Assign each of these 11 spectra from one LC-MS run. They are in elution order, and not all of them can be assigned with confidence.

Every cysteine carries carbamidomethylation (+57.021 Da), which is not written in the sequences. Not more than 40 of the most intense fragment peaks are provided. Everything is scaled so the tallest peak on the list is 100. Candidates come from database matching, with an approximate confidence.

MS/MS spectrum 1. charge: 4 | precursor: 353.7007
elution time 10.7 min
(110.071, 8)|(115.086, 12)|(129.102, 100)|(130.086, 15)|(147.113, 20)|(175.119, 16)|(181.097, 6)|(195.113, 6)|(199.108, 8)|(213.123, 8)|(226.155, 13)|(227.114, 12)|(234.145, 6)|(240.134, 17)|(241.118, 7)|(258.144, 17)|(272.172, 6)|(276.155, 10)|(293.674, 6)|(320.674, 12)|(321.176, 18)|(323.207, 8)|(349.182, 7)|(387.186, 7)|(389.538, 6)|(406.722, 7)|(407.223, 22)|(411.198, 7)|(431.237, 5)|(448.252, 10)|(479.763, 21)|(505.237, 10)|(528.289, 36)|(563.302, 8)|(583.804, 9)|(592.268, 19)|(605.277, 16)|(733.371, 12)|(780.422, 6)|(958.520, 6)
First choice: VKEPPKKAEEEK, 99%
PTMs: none
Calculated mass: 1410.7718 Da
Observed mass: 1410.774 Da
Marked peaks: y1+ 147.11; y2+ 276.16; y5+ 605.28; y6+ 733.37; y7++ 431.24; y8+ 958.52; y8++ 479.76; y9++ 528.29; y1-H2O+ 129.10; y1-NH3+ 130.09; y2-H2O+ 258.14; y3-H2O+ 387.19; y10-H2O++ 583.80; int PPK 323.21

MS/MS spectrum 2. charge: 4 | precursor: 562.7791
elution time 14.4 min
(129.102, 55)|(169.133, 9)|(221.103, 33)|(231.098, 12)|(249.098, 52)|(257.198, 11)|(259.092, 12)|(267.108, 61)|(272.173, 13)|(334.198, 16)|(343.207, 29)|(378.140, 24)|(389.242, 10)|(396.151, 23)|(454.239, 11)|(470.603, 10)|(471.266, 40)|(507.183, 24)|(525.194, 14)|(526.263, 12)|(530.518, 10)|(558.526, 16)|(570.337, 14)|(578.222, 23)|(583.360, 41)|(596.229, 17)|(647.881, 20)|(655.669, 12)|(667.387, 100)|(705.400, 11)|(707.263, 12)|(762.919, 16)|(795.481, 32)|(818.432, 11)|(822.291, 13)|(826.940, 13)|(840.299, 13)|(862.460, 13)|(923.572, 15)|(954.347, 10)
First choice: EHEEAEN[Deamidated]NEGGKKKPVQAPR, 55%; or EHEEAENN[Deamidated]EGGKKKPVQAPR, 40%
Positional isomers that this scan does not fully resolve.
Observed mass: 2247.087 Da
Marked peaks (best match): y2+ 272.17; y3+ 343.21; y4+ 471.27; y5+ 570.34; y6+ 667.39; y6++ 334.20; y7+ 795.48; y8+ 923.57; y11++ 583.36; y11+++ 389.24; y12++ 647.88; y15++ 826.94; y16++ 862.46; y19++++ 530.52; b2+ 267.11; b3+ 396.15; b4+ 525.19; b5+ 596.23; b7+ 840.30; b8+ 954.35; y4-NH3+ 454.24; y15-NH3++ 818.43; b2-H2O+ 249.10; b3-H2O+ 378.14; b4-H2O+ 507.18; b5-H2O+ 578.22; b6-H2O+ 707.26; b7-H2O+ 822.29; precursor-NH3++++ 558.53; int EE-CO 231.10; int KK 257.20; int EE 259.09

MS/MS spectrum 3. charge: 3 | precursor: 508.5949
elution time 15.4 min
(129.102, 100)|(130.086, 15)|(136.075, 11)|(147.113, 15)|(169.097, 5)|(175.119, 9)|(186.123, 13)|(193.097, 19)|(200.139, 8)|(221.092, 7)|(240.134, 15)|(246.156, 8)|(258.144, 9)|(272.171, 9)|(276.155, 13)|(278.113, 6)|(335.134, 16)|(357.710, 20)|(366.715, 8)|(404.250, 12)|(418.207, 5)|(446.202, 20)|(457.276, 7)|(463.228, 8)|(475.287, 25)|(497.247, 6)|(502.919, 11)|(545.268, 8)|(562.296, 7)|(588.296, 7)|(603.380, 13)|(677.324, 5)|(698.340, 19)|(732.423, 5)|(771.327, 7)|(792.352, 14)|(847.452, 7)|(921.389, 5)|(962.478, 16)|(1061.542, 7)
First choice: KGYNVN[Deamidated]DEKAKEK, 99%
PTMs: deamidation on N6
Calculated mass: 1522.7627 Da
Observed mass: 1522.763 Da
Marked peaks: y1+ 147.11; y2+ 276.16; y3+ 404.25; y4+ 475.29; y5+ 603.38; y6+ 732.42; y6++ 366.72; y7+ 847.45; y8+ 962.48; y9+ 1061.54; y10++ 588.30; y12++ 698.34; b2+ 186.12; b4+ 463.23; b5+ 562.30; b6+ 677.32; b7+ 792.35; b8+ 921.39; y1-H2O+ 129.10; y1-NH3+ 130.09; y2-H2O+ 258.14; y4-H2O+ 457.28; y6-H2O++ 357.71; b2-NH3+ 169.10; b4-NH3+ 446.20; b5-NH3+ 545.27; precursor-NH3+++ 502.92; int GY-CO 193.10; int KA 200.14; int GY 221.09; int YN 278.11; int GYN 335.13; Imm-Y 136.08

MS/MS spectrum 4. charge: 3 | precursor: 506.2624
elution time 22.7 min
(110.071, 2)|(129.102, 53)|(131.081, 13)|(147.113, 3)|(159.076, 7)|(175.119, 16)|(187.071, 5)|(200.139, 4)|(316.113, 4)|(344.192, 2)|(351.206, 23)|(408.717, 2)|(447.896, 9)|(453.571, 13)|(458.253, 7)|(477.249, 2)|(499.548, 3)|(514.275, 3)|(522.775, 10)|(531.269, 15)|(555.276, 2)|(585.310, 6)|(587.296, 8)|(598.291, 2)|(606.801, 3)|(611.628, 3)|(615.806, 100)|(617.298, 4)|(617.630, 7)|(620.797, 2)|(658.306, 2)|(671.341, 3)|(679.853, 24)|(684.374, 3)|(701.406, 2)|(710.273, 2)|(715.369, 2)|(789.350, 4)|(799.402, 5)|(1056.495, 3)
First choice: SAKGEEVDVARAER, 99%
PTMs: none
Calculated mass: 1515.7641 Da
Observed mass: 1515.765 Da
Marked peaks: y1+ 175.12; y6+ 701.41; y6++ 351.21; y7++ 408.72; y8++ 458.25; y9++ 522.78; y10++ 587.30; y11++ 615.81; y12++ 679.85; y12+++ 453.57; y13++ 715.37; y13+++ 477.25; b2+ 159.08; b4+ 344.19; y4-NH3+ 514.28; y5-NH3+ 585.31; y6-NH3+ 684.37; y7-NH3+ 799.40; y11-H2O++ 606.80; y12-NH3++ 671.34; a2+ 131.08; int GE 187.07; int AK 200.14; int GEE 316.11

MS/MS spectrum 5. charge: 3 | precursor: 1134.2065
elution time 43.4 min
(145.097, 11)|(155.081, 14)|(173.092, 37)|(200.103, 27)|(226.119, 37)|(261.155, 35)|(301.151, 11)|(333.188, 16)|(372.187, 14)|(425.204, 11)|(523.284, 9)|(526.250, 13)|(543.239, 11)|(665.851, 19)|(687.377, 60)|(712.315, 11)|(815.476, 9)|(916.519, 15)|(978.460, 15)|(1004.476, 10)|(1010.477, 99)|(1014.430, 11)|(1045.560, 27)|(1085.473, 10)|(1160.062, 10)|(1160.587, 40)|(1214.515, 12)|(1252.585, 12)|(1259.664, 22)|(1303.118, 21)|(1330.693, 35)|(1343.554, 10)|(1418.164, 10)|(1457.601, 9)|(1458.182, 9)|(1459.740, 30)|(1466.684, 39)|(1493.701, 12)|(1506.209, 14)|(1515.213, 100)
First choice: ATAQPPTETGESSQAEENIEAVDETKPKESAR, 90%
PTMs: none
Calculated mass: 3399.5914 Da
Observed mass: 3399.598 Da
Marked peaks: y3+ 333.19; y6+ 687.38; y7+ 815.48; y8+ 916.52; y9+ 1045.56; y9++ 523.28; y10+ 1160.59; y11+ 1259.66; y12+ 1330.69; y12++ 665.85; y13+ 1459.74; y23++ 1252.59; y24++ 1303.12; y26++ 1418.16; y27++ 1466.68; y28++ 1515.21; b2+ 173.09; b4+ 372.19; y27-NH3++ 1458.18; y28-H2O++ 1506.21; b2-H2O+ 155.08; b3-H2O+ 226.12; a2+ 145.10; int AQ 200.10; int TAQ 301.15; int PPTE 425.20; int PPTET 526.25

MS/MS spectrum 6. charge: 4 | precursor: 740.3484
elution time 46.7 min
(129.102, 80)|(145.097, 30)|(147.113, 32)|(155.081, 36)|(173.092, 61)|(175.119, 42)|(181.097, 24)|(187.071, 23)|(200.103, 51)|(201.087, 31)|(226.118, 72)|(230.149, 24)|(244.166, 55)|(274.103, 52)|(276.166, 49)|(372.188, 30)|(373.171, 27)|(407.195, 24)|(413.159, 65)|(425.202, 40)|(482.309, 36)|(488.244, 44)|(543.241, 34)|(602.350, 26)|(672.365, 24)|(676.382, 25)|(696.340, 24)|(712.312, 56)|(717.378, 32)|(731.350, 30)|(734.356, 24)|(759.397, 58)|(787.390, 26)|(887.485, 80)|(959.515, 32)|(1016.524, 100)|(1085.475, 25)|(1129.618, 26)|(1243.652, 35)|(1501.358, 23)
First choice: ATAQPPTETGESSQAEEN[Deamidated]IEAVDETKPK, 35%; or ATAQPPTETGESSQ[Deamidated]AEENIEAVDETKPK, 30%; or ATAQ[Deamidated]PPTETGESSQAEENIEAVDETKPK, 20%
Positional isomers that this scan does not fully resolve.
Observed mass: 2957.364 Da
Marked peaks (best match): y1+ 147.11; y2+ 244.17; y5+ 602.35; y6+ 717.38; y8+ 887.49; y9+ 1016.52; y10+ 1129.62; y14++ 787.39; b2+ 173.09; b4+ 372.19; y1-H2O+ 129.10; b2-H2O+ 155.08; b3-H2O+ 226.12; a2+ 145.10; int GES 274.10; int PPTE 425.20

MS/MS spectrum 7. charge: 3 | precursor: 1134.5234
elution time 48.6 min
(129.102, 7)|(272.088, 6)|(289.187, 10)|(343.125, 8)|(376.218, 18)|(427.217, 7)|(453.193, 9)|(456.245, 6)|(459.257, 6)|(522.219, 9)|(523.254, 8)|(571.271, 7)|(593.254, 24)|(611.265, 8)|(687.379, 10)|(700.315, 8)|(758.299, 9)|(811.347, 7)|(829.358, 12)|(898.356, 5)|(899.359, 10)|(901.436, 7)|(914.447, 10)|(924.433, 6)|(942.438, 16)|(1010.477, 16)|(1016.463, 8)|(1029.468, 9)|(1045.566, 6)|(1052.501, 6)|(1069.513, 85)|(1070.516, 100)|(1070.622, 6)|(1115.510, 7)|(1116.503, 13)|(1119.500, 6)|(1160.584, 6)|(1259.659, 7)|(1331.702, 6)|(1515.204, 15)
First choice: ATAQ[Deamidated]PPTETGESSQAEENIEAVDETKPKESAR, 30%; or ATAQPPTETGESSQAEENIEAVDETKPKESAR as its M+1 isotope, 30%
A deamidated peptide is hard to tell from a heavier isotope of the unmodified one.
Observed mass: 3400.548 Da
Marked peaks (best match): y6+ 687.38; y9+ 1045.57; y10+ 1160.58; y11+ 1259.66; y28++ 1515.20; b5-NH3+ 453.19

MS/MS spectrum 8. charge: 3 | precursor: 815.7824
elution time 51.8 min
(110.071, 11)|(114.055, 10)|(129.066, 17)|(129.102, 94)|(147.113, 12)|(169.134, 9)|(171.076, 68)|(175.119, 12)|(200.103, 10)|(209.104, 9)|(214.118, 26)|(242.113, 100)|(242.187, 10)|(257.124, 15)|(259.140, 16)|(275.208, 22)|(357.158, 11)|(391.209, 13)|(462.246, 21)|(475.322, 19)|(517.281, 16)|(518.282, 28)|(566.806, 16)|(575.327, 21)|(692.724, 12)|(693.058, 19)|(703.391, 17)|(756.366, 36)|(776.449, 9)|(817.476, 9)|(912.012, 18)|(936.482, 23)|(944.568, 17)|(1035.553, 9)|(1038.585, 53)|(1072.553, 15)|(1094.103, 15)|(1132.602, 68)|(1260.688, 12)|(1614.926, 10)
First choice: [Acetyl]-AGAQPGVHALQLKPVCVSDSLKK, 99%
PTMs: acetylation on the N-terminus
Calculated mass: 2444.3210 Da
Observed mass: 2444.325 Da
Marked peaks: y1+ 147.11; y2+ 275.21; y4+ 475.32; y7+ 776.45; y8+ 936.48; y9+ 1035.55; y9++ 518.28; y10+ 1132.60; y10++ 566.81; y11+ 1260.69; y14+ 1614.93; y16++ 912.01; y19++ 1038.59; b1+ 114.06; b2+ 171.08; b3+ 242.11; b11+ 1072.55; y1-H2O+ 129.10; y20-NH3++ 1094.10; a3+ 214.12; int GA 129.07; int AQ 200.10; int HA 209.10; int LK 242.19; int GAQ 257.12; int PVC 357.16; int PGVH 391.21; int PGVHA 462.25; int PGVHAL 575.33; Imm-H 110.07

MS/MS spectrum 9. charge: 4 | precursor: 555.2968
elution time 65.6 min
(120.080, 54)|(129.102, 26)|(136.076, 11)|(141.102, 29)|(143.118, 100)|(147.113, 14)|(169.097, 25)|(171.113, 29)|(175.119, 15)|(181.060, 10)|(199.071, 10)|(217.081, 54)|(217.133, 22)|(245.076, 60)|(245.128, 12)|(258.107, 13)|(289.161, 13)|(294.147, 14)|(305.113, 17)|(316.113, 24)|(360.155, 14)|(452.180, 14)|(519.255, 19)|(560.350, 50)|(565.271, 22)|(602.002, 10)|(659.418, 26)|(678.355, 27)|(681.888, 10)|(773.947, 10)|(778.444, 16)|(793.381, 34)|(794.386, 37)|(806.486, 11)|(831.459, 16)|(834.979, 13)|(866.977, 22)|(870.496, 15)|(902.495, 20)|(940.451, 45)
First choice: AVDEAADALLKAKEELEKM[Oxidation]K, 90%
PTMs: oxidation on M19
Calculated mass: 2217.1562 Da
Observed mass: 2217.158 Da
Marked peaks: y1+ 147.11; y2+ 294.15; y11++ 681.89; y13++ 773.95; y14++ 831.46; y15++ 866.98; y16++ 902.50; y16+++ 602.00; b2+ 171.11; y1-H2O+ 129.10; y15-CH4SO++ 834.98; y16-CH4SO++ 870.50; a2+ 143.12; int AAD 258.11; int DEA 316.11

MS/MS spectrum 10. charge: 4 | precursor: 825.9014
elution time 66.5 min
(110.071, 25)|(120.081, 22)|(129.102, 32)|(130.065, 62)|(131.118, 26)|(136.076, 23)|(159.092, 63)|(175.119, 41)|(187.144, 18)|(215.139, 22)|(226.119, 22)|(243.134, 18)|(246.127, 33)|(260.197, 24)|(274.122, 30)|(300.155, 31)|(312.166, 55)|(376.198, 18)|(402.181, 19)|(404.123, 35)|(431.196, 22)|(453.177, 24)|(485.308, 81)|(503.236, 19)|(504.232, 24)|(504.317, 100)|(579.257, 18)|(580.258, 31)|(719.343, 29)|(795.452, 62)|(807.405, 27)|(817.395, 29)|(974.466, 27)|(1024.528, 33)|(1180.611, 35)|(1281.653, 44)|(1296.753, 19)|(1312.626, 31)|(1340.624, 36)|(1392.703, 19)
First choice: LCDKTTPTGWTLDQCIQTGVDNPGHPFIK as its M+1 isotope, 90%
PTMs: only the fixed ones
Calculated mass: 3298.5751 Da
Observed mass: 3299.576 Da (M+1 peak)
Marked peaks: y2+ 260.20; y4+ 504.32; y7+ 795.45; y9+ 1024.53; y11+ 1180.61; y12+ 1281.65; b2+ 274.12; b6+ 719.34; b9+ 974.47; y1-H2O+ 129.10; y13-NH3+ 1392.70; a2+ 246.13; int TL-CO 187.14; int TL 215.14; int TTP 300.16; int QCI 402.18; int DQC 404.12; Imm-H 110.07; Imm-F 120.08; Imm-W 159.09

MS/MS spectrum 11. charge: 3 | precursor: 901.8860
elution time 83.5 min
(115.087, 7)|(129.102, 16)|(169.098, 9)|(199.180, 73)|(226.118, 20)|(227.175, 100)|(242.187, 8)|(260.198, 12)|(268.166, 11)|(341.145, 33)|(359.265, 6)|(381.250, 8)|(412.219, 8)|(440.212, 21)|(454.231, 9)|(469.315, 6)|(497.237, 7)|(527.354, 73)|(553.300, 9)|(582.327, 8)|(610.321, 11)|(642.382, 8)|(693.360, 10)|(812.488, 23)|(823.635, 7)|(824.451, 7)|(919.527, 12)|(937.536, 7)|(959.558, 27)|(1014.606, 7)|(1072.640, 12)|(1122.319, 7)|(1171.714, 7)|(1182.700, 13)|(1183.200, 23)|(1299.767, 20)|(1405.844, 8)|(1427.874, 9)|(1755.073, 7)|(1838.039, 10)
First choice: IIIPQDVGLTILKGAVLFGLDPAVIK, 99%
PTMs: none
Calculated mass: 2702.6350 Da
Observed mass: 2702.636 Da
Marked peaks: y2+ 260.20; y3+ 359.27; y5+ 527.35; y6+ 642.38; y8+ 812.49; y9+ 959.56; y10+ 1072.64; y11+ 1171.71; y13+ 1299.77; y14+ 1427.87; y17+ 1755.07; y23++ 1182.70; b2+ 227.18; y1-H2O+ 129.10; y2-H2O+ 242.19; a2+ 199.18; int PA 169.10; int PQ 226.12; int PAV 268.17; int PQD 341.15; int PAVI 381.25; int PQDV 440.21; int IPQD 454.23; int PQDVG 497.24; int PQDVGL 610.32; y23++ M+1 1183.20

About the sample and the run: Sample species: Homo sapiens. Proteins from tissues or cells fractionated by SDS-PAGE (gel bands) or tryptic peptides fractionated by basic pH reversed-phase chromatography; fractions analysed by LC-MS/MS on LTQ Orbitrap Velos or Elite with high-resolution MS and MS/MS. Conditions of this sample: clinical group: histologically normal; time: adult; material: frontal cortex; extract: basic reversed-phase peptide fractionation; method: basic reversed-phase fractionation, LTQ Orbitrap Elite; fraction: 02. Protease: trypsin. Fragmentation was carried out by HCD.